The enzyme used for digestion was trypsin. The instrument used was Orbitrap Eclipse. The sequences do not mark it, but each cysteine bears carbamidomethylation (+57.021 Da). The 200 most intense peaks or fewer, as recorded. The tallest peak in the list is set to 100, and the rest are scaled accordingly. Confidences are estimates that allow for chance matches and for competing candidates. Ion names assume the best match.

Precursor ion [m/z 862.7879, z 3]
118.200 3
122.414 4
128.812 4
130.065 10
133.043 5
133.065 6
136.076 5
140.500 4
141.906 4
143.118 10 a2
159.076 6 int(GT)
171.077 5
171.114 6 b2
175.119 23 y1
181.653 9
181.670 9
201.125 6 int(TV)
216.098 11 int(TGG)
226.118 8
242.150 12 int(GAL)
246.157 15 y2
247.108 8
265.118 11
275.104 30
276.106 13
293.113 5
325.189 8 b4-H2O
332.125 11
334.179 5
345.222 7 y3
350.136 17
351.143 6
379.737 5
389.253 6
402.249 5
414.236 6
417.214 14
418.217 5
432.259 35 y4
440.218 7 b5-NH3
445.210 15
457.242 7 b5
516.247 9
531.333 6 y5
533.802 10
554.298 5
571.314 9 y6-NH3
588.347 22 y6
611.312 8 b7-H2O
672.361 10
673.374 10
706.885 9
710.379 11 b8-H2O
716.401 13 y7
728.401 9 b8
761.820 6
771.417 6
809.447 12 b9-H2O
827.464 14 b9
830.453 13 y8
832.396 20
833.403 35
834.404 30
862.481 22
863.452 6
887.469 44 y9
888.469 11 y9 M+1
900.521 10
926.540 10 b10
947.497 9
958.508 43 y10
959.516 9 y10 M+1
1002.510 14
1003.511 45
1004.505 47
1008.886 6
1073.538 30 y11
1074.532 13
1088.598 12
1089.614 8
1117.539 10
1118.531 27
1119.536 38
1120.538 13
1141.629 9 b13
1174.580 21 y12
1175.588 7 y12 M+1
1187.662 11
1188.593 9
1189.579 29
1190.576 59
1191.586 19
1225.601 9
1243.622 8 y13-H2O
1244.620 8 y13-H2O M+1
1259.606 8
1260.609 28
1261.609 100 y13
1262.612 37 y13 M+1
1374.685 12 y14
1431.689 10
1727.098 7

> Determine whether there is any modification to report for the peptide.
No modification to report.

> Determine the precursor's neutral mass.
It is 2585.342 Da, since (m/z − 1.00728) × 3 gives that value.

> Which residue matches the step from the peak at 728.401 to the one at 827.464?
The step is 99.063; valine (V) has residue mass 99.068 and matches it.

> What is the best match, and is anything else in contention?
IGTANATVVVTGGALSTDAGNQGVSVAR [99%]
Probable second peptide in the scan: EYGLAADGICGPETLR [z=2] - 293.11 (b2) | 350.14 (b3) | 389.25 (y3) | 832.40 (y7) | 1002.51 (y9) | 1117.54 (y10) | 1259.61 (y12)